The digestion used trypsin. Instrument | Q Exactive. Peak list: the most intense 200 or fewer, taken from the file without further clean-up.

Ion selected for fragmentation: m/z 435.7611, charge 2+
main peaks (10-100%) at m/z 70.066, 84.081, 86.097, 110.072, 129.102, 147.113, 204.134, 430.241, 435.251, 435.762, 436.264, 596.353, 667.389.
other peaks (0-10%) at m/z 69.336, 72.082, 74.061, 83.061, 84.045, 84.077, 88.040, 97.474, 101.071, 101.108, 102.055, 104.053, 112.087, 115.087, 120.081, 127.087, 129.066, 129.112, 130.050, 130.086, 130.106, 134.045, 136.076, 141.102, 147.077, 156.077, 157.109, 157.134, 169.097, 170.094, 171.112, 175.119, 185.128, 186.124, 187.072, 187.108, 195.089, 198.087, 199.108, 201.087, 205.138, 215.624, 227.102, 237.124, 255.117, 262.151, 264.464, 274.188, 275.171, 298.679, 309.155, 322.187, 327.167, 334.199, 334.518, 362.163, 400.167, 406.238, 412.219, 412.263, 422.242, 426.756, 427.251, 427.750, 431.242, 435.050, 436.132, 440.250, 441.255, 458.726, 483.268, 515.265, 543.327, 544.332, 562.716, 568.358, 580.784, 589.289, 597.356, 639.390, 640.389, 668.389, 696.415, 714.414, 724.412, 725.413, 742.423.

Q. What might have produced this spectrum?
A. RPSAALAGK [95%]

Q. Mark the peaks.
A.
| m/z | ion |
|---|---|
| 70.066 | imm. P |
| 84.081 | imm. K-NH3 |
| 86.097 | imm. L/I |
| 101.071 | internal-AG-CO |
| 101.108 | imm. K |
| 112.087 | imm. R-NH3 |
| 129.066 | internal-AG |
| 129.102 | y1-H2O |
| 129.112 | a1 |
| 130.086 | y1-NH3 |
| 147.113 | y1 |
| 157.134 | internal-AL-CO |
| 185.128 | internal-AL |
| 186.124 | y2-H2O |
| 187.108 | y2-NH3 |
| 204.134 | y2 |
| 205.138 | y2 isotope |
| 275.171 | y3 |
| 298.679 | b6²⁺ |
| 327.167 | internal-PSAA |
| 334.199 | b7²⁺ |
| 426.756 | precursor-H2O²⁺ |
| 427.251 | precursor-NH3²⁺ |
| 427.750 | precursor-NH3²⁺ isotope |
| 435.762 | precursor²⁺ |
| 436.264 | precursor²⁺ isotope |
| 440.250 | internal-PSAAL |
| 441.255 | internal-PSAAL isotope |
| 483.268 | b5 |
| 568.358 | a6 |
| 596.353 | b6 |
| 597.356 | b6 isotope |
| 639.390 | a7 |
| 640.389 | a7 isotope |
| 667.389 | b7 |
| 668.389 | b7 isotope |
| 696.415 | a8 |
| 714.414 | y8 |
| 724.412 | b8 |
| 725.413 | b8 isotope |

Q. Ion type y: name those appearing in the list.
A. y1, y2, y3 and y8.

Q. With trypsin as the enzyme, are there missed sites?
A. None.

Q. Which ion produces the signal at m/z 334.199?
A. m/z 334.199 corresponds to b7²⁺, i.e. the first 7 residues (RPSAALA), charge 2+.

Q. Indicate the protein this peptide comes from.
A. DUF3526 domain-containing protein (F7D13_08465, A0ABX6EHZ3, Methylocystis rosea), residues 204 to 212.